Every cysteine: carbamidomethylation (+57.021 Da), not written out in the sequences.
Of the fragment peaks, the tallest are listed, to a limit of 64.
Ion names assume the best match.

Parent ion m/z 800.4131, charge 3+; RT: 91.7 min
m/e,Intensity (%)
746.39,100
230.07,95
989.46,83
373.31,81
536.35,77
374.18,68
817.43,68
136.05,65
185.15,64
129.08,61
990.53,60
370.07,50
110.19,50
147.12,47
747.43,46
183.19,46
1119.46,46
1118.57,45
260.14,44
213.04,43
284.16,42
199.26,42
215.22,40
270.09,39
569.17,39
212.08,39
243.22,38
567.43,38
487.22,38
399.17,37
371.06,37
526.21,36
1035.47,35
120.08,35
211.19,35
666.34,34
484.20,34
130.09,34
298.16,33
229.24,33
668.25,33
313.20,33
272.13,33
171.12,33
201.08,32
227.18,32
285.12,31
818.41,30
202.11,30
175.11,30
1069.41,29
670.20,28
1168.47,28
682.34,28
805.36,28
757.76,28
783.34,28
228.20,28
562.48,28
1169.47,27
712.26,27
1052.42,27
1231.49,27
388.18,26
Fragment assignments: 147.12: y1, 260.14: y2, 373.31: y3, 536.35: y4, 746.39: y6, 817.43: y7, 989.46: y9, 1118.57: y10, 666.34: y12^2, 1035.47: y19^2, 230.07: b2, 388.18: b4, 1069.41: b10, 1168.47: b11, 129.08: y1-H2O, 370.07: b4-H2O, 1052.42: b10-NH3, 783.34: b15-NH3^2 or b15-H2O^2, 110.19: Imm-H, 136.05: Imm-Y, 747.43: y6 M+1, 818.41: y7 M+1, 990.53: y9 M+1
Interpretation: DNTGLTCHLGVLEGDAPIYLLK
Estimated probability: 99%
Mods: only the fixed ones
Chemical formula: C106H171N27O34S
Precursor mass error: -1.2 ppm
Explained intensity: 45%
Backbone bonds with an ion: 13 of 21
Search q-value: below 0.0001
Observed mass: 2398.217 Da
Residues the ladder does not order: D1-N2, L5-G10, G14-D15, P17-I18

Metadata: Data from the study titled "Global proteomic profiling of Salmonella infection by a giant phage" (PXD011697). The biological source of the sample is Salmonella phage SPN3US. Recorded for this sample: material: cells; medium: M9CA medium with glucose. Proteolytic enzyme: trypsin. Analysis was carried out on Orbitrap Fusion Lumos. Fragment masses are of low resolution, good to about 0.5 m/z.